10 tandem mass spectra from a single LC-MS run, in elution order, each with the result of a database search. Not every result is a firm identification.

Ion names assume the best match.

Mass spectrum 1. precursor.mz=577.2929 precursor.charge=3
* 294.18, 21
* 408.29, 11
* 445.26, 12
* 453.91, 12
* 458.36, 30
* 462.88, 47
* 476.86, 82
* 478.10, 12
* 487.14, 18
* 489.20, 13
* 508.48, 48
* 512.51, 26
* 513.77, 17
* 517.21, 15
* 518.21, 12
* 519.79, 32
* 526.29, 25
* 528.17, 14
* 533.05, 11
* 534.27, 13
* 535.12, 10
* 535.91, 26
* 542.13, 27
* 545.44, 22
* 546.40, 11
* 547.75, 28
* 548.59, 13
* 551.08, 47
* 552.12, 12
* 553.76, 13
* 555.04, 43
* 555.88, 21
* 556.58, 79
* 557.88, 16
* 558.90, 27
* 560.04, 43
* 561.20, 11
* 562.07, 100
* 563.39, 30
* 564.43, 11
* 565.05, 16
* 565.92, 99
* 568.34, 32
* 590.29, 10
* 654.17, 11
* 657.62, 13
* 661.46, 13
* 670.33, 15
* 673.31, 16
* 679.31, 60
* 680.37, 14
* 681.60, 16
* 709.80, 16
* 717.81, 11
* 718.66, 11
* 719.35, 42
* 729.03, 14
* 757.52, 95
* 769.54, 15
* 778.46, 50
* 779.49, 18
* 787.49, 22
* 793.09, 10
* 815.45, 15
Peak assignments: y5 at 679.31; y7++ +HV at 458.36; y10++ +HTE(+57.02) at 670.33; y11++ +P at 719.35; y12++ +H at 787.49; b2 +RH at 294.18; b4 +PH at 528.17; b6 +TE(+57.02) at 815.45; b6++ at 408.29; b7++ +H at 476.86; b8++ +V at 526.29; b9++ +Q at 590.29; y4 or y8++ at 551.08; y6 or b12++ at 778.46; y5 13C at 680.37
First choice: RHPHTE(+57.02)HVQQTFR, probability 0.35; or RHPH(+57.02)TEHVQQTFR, probability 0.30
Localization is not certain.

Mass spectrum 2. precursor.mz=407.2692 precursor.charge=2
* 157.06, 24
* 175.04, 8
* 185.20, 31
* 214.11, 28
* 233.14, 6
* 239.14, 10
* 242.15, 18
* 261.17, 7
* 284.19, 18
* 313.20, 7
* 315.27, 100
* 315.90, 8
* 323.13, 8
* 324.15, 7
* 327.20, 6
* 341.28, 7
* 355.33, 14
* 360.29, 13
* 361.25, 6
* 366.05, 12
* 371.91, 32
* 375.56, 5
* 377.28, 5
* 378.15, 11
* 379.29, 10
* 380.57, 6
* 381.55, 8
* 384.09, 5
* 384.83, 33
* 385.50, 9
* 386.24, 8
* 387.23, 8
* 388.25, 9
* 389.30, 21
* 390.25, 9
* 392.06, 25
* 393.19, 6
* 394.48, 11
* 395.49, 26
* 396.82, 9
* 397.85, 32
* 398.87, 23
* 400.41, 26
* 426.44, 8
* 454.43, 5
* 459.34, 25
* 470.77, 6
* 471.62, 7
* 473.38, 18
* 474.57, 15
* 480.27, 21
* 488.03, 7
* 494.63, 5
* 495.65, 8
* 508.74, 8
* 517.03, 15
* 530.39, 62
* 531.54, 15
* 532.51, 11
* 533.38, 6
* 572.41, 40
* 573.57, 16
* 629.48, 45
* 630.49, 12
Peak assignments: y1 +R at 175.04; y2 +K(+57.02) at 360.29; y3 +V at 459.34; y4 +A at 530.39; y5 +V at 629.48; y5++ at 315.27; y6++ +L at 371.91; b2 +AL at 185.20; b3 +V at 284.19; b4 +A at 355.33; b5 +V at 454.43; p-H2O++ at 397.85; y4 13C at 531.54; y5 13C at 630.49
First choice: ALVAVK(+57.02)R, probability 0.90
Order not fixed by the main ion series: none

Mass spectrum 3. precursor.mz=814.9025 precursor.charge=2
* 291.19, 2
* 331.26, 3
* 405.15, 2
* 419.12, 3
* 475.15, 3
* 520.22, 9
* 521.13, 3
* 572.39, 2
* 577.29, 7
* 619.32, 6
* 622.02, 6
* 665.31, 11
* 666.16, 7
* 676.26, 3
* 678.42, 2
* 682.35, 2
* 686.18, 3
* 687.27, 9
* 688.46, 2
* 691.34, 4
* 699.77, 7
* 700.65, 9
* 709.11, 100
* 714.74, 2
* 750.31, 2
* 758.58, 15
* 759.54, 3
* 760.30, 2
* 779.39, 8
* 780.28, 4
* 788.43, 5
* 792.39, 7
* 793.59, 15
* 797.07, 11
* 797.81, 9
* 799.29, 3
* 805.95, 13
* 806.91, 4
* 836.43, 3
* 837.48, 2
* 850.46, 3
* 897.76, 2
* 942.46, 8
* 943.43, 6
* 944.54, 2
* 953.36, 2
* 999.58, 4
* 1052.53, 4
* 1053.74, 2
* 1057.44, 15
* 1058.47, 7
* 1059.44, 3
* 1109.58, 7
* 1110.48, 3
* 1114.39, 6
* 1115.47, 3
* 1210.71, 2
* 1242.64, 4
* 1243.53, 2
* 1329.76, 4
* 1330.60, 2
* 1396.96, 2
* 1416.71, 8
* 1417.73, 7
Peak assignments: y4 at 419.12; y5 +T at 520.22; y6 +V at 619.32; y7 +C(+57.02) at 779.39; y8 +Y at 942.46; y9 +D at 1057.44; y10 +K(+57.02) at 1242.64; y11++ +S at 665.31; y12 +S at 1416.71; y12++ at 709.11; y13++ +V at 758.58; b5 at 572.39; b6 +D at 687.27; b7 +Y at 850.46; b9 +C(+57.02)V at 1109.58; b10 +T at 1210.71; y3-NH3 at 331.26; p-H2O++ at 805.95; y5 13C at 521.13; b6 13C at 688.46; y7 13C at 780.28; y8 13C at 943.43; y9 13C at 1058.47; b9 13C at 1110.48; y10 13C at 1243.53; y12 13C at 1417.73
First choice: IVSSK(+57.02)DYC(+57.02)VTANSK, probability 0.70

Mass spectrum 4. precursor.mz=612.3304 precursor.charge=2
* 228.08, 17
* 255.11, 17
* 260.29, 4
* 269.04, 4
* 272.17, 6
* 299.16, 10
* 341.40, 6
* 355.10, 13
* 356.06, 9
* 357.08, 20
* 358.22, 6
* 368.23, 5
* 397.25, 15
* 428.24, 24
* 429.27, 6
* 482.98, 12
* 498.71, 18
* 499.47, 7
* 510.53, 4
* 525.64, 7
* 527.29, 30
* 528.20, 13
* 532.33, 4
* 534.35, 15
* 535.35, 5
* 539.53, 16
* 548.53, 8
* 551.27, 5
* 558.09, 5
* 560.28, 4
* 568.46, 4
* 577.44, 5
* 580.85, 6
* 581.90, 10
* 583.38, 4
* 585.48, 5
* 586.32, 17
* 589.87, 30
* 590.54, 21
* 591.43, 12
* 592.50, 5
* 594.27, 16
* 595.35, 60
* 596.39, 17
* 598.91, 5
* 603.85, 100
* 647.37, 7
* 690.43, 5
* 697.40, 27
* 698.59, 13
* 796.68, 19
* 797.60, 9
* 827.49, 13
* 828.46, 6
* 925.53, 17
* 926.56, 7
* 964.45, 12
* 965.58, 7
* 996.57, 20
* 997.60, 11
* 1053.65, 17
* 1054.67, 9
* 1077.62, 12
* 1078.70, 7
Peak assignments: y2 +LK at 260.29; y3 +H at 397.25; y4 +H at 534.35; y5 +Y at 697.40; y7 +EV at 925.53; y8 +A at 996.57; y8++ at 498.71; y9 +G at 1053.65; b2 +(+57.02)-IG at 228.08; b3 +A at 299.16; b4 +E at 428.24; b5 +V at 527.29; b6 +Y at 690.43; b7 +H at 827.49; b8 +H at 964.45; b8++ at 482.98; b9 +L at 1077.62; b9++ at 539.53; b4 13C at 429.27; b5 13C at 528.20; y4 13C at 535.35; y5 13C at 698.59; b7 13C at 828.46; y7 13C at 926.56; b8 13C at 965.58; y8 13C at 997.60; y9 13C at 1054.67; b9 13C at 1078.70
First choice: (+57.02)-IGAEVYHHLK, probability 0.90
Order not fixed by the main ion series: none

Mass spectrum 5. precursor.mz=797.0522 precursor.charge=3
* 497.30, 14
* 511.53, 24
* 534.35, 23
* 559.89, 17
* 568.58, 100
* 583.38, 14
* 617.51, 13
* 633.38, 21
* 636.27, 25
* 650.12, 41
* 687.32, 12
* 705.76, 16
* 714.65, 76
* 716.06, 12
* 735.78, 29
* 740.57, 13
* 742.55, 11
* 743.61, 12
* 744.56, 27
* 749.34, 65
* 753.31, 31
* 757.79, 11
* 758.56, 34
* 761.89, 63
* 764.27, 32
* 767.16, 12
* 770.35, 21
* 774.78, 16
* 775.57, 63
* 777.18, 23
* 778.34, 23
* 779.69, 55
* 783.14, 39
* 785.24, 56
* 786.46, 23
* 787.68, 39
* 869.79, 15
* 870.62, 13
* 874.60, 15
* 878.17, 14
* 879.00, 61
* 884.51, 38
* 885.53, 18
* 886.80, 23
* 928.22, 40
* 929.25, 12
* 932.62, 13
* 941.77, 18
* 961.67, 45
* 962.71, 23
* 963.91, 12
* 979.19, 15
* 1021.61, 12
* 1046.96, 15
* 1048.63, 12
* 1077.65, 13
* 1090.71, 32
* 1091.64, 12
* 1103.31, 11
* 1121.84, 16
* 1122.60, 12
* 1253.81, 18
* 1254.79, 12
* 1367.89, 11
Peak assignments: y5 at 534.35; y6 +V at 633.38; y8 +IQ at 874.60; y9 +S at 961.67; y10 +E at 1090.71; y11 +Y at 1253.81; y13++ +HN(+0.98) at 753.31; b5 at 583.38; b8 +VSD at 884.51; b9 +H at 1021.61; b9++ at 511.53; b13++ at 758.56; b15++ +IQ at 879.00; b17++ +VT at 979.19; b10-H2O++ at 559.89; y7-NH3 or y13-H2O++ at 744.56; b8 13C at 885.53; y9 13C at 962.71; y10 13C at 1091.64; y11 13C at 1254.79
First choice: RAPEEVSDHN(+0.98)YESIQVTSAQK, probability 0.55; or RAPEEVSDHNYESIQVTSAQK via the M+1 peak, probability 0.25
The 1 Da shift has two readings: isotope or deamidation.

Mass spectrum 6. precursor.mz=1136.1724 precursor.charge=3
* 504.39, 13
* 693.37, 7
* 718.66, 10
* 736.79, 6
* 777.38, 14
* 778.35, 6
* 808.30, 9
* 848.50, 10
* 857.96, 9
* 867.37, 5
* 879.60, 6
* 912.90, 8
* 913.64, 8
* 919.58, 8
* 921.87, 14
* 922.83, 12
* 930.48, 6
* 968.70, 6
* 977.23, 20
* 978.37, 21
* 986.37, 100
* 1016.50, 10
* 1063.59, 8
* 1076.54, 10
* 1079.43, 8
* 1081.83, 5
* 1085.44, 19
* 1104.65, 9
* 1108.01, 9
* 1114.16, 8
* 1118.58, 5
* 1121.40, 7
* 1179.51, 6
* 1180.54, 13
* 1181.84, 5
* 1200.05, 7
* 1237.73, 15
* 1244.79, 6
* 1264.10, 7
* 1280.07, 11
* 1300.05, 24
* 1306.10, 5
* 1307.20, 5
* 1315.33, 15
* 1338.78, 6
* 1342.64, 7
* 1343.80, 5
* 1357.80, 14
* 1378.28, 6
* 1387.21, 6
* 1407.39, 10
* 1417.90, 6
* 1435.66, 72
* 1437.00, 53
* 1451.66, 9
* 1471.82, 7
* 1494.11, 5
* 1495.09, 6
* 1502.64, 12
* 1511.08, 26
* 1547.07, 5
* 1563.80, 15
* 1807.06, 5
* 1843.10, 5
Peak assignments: y5 at 504.39; y7 +C(+57.02)I at 777.38; y8 +A at 848.50; y9 +A at 919.58; y10 +C(+57.02) at 1079.43; y11 +T at 1180.54; y12 +G at 1237.73; y13 +T at 1338.78; y14 +P at 1435.66; y15 +Q at 1563.80; y23++ at 1300.05; y23+++ at 867.37; y24++ +D at 1357.80; y25++ +V at 1407.39; y27++ +AH at 1511.08; b7 at 693.37; b8 +D at 808.30; b9 +A at 879.60; b10 +H at 1016.50; b11 +Y at 1179.51; b12 +Y at 1342.64; b13 +E at 1471.82; b15++ +QN(+0.98) at 857.96; b17++ +EQ at 986.37; b19++ +PT at 1085.44; b20++ +G at 1114.16; b22++ +TC(+57.02) at 1244.79; b23++ +A at 1280.07; b16-H2O++ at 913.64; b19-H2O++ at 1076.54; y14++ or b19-NH3+++ at 718.66; y7 13C at 778.35; b12 13C at 1343.80
First choice: KAADAHVDAHYYEQN(+0.98)EQPTGTC(+57.02)AAC(+57.02)ITGGNR, probability 0.40; or KAADAHVDAHYYEQ(+0.98)NEQPTGTC(+57.02)AAC(+57.02)ITGGNR, probability 0.30; or KAADAHVDAHYYEQNEQ(+0.98)PTGTC(+57.02)AAC(+57.02)ITGGNR, probability 0.15
Localization is not certain.

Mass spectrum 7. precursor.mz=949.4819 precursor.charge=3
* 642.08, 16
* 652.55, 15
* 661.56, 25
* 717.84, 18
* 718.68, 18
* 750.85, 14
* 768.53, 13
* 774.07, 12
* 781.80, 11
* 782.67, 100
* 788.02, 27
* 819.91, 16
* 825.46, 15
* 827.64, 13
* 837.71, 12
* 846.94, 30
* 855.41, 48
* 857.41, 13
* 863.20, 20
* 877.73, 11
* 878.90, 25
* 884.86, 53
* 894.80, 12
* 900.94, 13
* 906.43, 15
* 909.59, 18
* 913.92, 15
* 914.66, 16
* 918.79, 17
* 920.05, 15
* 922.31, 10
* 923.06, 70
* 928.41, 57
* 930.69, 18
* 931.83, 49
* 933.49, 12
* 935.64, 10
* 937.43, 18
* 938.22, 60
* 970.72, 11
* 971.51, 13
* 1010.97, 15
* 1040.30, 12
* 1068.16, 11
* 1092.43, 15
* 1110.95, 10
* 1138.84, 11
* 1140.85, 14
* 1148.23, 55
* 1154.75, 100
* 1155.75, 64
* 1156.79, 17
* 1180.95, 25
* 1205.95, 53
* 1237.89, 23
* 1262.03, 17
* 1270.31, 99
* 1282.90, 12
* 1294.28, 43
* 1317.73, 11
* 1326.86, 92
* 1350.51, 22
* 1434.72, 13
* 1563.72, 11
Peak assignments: y10 at 1154.75; y11 +K at 1282.90; y16++ at 971.51; y18++ +GH at 1068.16; y19++ +C(+57.02) at 1148.23; y20++ +D at 1205.95; y21++ +E at 1270.31; y22++ +I at 1326.86; y22+++ at 884.86; y23+++ +H at 930.69; b8 at 906.43; b9 +W at 1092.43; b12++ +TQ(+0.98)I at 718.68; b13++ +E at 782.67; b14++ +K at 846.94; b20++ at 1180.95; b21++ +I at 1237.89; b22++ +L at 1294.28; b23++ +I at 1350.51; y7 or y14++ at 827.64; y10 13C at 1155.75
First choice: GHIEDC(+57.02)GHWTQ(+0.98)IEKPTEVNQILIK, probability 0.35; or GHIEDC(+57.02)GHWTQIEKPTEVN(+0.98)QILIK, probability 0.25; or GHIEDC(+57.02)GHWTQIEKPTEVNQ(+0.98)ILIK, probability 0.15
Localization is not certain.

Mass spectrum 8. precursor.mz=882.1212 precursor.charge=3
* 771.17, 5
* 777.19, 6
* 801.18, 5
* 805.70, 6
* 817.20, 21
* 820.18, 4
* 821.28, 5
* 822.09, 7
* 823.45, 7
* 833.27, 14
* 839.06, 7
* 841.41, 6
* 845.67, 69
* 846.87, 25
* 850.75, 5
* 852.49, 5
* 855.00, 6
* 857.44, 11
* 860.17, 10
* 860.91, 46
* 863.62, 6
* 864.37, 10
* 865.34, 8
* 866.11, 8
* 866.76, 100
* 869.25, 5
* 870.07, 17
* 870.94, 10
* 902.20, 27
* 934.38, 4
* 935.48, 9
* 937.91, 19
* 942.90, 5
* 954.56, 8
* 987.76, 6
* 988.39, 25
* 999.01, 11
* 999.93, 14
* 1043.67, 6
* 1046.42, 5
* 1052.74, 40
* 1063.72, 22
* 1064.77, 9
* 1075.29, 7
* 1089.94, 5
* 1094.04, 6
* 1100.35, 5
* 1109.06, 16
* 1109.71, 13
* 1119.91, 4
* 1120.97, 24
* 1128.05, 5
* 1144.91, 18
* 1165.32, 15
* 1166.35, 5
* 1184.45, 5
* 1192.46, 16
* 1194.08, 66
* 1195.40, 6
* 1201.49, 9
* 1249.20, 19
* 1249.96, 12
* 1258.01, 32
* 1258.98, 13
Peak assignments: y15++ at 845.67; y17++ +AL at 937.91; y18++ +T at 988.39; y19++ +E at 1052.74; y20++ +L at 1109.71; y22++ +LA at 1201.49; y23++ +L at 1258.01; b8 at 841.41; b9 +L at 954.56; b17++ at 935.48; b8-H2O at 823.45
First choice: ELLALETALGGQC(+57.02)VERQ(+0.98)DVAEITK, probability 0.65; or ELLALETALGGQ(+0.98)C(+57.02)VERQDVAEITK, probability 0.25
Localization is not certain.

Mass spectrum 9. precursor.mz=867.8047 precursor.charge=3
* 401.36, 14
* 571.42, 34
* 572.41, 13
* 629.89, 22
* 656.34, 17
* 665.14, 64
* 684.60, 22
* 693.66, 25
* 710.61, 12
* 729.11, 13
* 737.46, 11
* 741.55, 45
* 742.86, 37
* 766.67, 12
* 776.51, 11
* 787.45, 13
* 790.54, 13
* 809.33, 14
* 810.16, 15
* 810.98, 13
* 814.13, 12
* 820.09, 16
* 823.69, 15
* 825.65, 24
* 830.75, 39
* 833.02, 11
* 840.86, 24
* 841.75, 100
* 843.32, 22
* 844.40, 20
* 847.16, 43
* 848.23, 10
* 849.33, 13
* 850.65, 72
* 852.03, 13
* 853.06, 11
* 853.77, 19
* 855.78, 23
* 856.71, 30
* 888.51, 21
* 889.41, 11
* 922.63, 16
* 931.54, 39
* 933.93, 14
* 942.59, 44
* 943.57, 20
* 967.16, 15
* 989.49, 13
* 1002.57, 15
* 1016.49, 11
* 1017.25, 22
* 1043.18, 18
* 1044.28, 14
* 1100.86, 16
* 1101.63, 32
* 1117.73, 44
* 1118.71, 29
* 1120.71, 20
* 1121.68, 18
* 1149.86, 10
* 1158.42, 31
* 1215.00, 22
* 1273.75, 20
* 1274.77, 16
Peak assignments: y3 +LLR at 401.36; y5 +GL at 571.42; y6 +L at 684.60; y7 +G at 741.55; y8 +F at 888.51; y9 +N at 1002.57; y10 +D at 1117.73; y12 +GV at 1273.75; y16++ at 830.75; b8 at 843.32; b9 +V at 942.59; b13++ at 665.14; b14++ +G at 693.66; b15++ +V at 742.86; y5 13C at 572.41; y8 13C at 889.41; b9 13C at 943.57; y10 13C at 1118.71; y12 13C at 1274.77
First choice: TGVK(+57.02)DLTAVSNNAGVDNFGLGLLLR, probability 0.35; or (+57.02)-TGVKDLTAVSNNAGVDNFGLGLLLR, probability 0.20; or TGVKD(+57.02)LTAVSNNAGVDNFGLGLLLR, probability 0.15
Localization is not certain.

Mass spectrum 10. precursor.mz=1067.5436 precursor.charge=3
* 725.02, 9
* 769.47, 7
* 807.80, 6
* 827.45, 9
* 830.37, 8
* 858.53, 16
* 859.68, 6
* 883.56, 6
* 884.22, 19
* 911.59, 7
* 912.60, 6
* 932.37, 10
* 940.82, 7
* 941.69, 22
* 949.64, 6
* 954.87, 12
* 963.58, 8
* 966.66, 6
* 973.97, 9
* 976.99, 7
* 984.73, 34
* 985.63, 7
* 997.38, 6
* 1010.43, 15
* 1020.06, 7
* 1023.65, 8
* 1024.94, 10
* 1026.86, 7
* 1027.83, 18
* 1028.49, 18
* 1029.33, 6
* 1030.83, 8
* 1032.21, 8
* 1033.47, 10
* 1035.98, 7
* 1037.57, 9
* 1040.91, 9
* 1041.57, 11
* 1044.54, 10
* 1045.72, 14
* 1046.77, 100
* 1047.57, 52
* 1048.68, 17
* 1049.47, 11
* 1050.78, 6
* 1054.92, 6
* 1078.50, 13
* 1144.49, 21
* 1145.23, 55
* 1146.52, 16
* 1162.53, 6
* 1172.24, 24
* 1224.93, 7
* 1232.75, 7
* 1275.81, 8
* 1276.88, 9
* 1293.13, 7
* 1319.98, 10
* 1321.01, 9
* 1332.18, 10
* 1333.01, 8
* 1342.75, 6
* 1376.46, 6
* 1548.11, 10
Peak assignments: y9 at 949.64; y10 +P at 1046.77; y12 +SV at 1232.75; y13 +S at 1319.98; y15 +LD at 1548.11; b8 at 858.53; b19++ at 984.73; b20++ +S at 1028.49; b25++ at 1275.81; b10-H2O at 1050.78; b18-H2O++ at 932.37; b8 13C at 859.68; y13 13C at 1321.01
First choice: GHHVAQLDPLGILDADLDSSVPADIISSTDK via the M+1 peak, probability 0.90
Order not fixed by the main ion series: G1-D8, P9-D16, L17-D18, A23-I25, I26-K31

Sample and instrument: The sample analysed here came from Mus musculus. Proteomic study of mouse soleus muscle under altered gravity (spaceflight, hypergravity and hindlimb unloading) to find gravity-responsive proteins linked to muscle and bone loss. Muscles from male C57BL/6J mice were analysed against matched controls, and soluble and insoluble protein fractions appear to have been measured separately. Enzymatic digestion was performed using trypsin. Precursors were fragmented using CID; instrument: LTQ Orbitrap Elite. Fragment tolerance: 0.5 m/z.